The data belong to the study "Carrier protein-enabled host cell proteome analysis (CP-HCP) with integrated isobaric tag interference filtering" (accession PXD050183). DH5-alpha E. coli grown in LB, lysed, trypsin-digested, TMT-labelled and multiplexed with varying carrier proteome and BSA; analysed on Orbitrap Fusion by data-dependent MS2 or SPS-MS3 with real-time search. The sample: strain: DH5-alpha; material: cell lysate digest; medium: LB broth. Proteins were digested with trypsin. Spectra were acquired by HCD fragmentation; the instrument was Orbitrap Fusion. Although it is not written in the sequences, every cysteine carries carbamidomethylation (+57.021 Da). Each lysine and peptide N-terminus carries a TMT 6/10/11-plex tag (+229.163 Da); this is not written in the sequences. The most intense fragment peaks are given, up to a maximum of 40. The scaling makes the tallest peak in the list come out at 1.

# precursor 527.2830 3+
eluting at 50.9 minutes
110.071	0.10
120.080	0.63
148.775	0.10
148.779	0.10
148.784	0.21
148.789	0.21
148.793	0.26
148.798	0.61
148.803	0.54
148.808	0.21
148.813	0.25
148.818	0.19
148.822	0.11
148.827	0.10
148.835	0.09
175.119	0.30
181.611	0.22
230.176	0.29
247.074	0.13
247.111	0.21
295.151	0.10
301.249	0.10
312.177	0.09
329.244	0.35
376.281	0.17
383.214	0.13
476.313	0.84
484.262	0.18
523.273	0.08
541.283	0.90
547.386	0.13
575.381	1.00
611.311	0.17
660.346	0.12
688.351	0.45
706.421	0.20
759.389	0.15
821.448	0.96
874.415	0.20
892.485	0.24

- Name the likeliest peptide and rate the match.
  VFVMDAFGTAHR - secure, 99%

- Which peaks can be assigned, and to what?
  575.38: b3, 821.45: b5, 541.28: y5, 476.31: b2, 120.08: imm(F), 688.35: y6, 175.12: y1, 892.49: b6, 706.42: b4, 874.42: y8, 484.26: y4, 759.39: y7, 247.07: internal MD, 547.39: a3, 383.21: y3, 110.07: imm(H), 295.15: y2-NH3, 312.18: y2, 523.27: y5-H2O

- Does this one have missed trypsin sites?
  There are none.

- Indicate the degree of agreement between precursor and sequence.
  That is an error of +5.8 ppm, since the calculated m/z is 527.2799.

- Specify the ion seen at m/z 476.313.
  The peak at m/z 476.313 is the ion b2, which here means the first 2 residues (VF), charge 1+.